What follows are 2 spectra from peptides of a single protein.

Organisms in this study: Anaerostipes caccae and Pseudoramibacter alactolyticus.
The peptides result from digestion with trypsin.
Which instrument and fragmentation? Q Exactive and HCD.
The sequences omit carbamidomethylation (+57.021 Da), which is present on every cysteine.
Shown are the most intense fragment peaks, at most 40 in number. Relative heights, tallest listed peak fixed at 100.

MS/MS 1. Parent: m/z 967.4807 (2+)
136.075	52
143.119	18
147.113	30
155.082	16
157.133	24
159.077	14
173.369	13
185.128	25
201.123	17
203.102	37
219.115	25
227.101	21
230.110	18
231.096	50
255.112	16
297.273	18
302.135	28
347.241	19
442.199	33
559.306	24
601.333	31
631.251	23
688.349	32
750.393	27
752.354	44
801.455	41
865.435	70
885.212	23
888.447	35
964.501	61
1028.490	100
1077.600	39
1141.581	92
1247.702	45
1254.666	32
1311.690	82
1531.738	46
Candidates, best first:
  TEATGYGLLYLTDEM(+15.99)LK: 99%
Interpreted peaks:
136.075	52	imm(Y)
143.119	18	?
147.113	30	y1
155.082	16	?
157.133	24	?
159.077	14	int(TG)
173.369	13	?
185.128	25	?
201.123	17	?
203.102	37	a2
219.115	25	?
227.101	21	?
230.110	18	?
231.096	50	b2
255.112	16	?
297.273	18	?
302.135	28	b3
347.241	19	?
442.199	33	b5-H2O
559.306	24	?
601.333	31	?
631.251	23	?
688.349	32	y6-CH4SO
750.393	27	?
752.354	44	y6
801.455	41	?
865.435	70	y7
885.212	23	?
888.447	35	b9-H2O
964.501	61	y8-CH4SO
1028.490	100	y8
1077.600	39	?
1141.581	92	y9
1247.702	45	?
1254.666	32	y10
1311.690	82	y11
1531.738	46	?

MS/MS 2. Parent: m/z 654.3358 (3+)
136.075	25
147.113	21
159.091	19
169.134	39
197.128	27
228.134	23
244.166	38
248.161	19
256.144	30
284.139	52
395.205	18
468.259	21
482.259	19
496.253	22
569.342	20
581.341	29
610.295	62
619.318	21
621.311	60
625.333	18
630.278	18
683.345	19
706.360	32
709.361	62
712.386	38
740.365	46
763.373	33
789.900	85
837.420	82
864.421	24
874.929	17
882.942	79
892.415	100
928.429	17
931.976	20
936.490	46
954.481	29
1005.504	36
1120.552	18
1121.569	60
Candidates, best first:
  VPWVDDKGQVQVNTGYR: 99%
Interpreted peaks:
136.075	25	imm(Y)
147.113	21	?
159.091	19	imm(W)
169.134	39	a2
197.128	27	b2
228.134	23	int(QV)
244.166	38	?
248.161	19	?
256.144	30	int(PW-CO)
284.139	52	int(PW)
395.205	18	y3
468.259	21	?
482.259	19	?
496.253	22	y4
569.342	20	?
581.341	29	?
610.295	62	y5
619.318	21	?
621.311	60	y16+++
625.333	18	y11++
630.278	18	?
683.345	19	?
706.360	32	?
709.361	62	y6
712.386	38	?
740.365	46	y13++
763.373	33	?
789.900	85	y14++
837.420	82	y7
864.421	24	?
874.929	17	?
882.942	79	y15++
892.415	100	?
928.429	17	?
931.976	20	?
936.490	46	y8
954.481	29	?
1005.504	36	?
1120.552	18	?
1121.569	60	y10

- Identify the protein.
  Glutamate dehydrogenase (ANACAC_03049, B0MHT7, Anaerostipes caccae).

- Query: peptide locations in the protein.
  VPWVDDKGQVQVNTGYR (84-100), TEATGYGLLYLTDEMLK (227-243).

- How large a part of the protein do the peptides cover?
  A total of 34 of 465 residues (7%).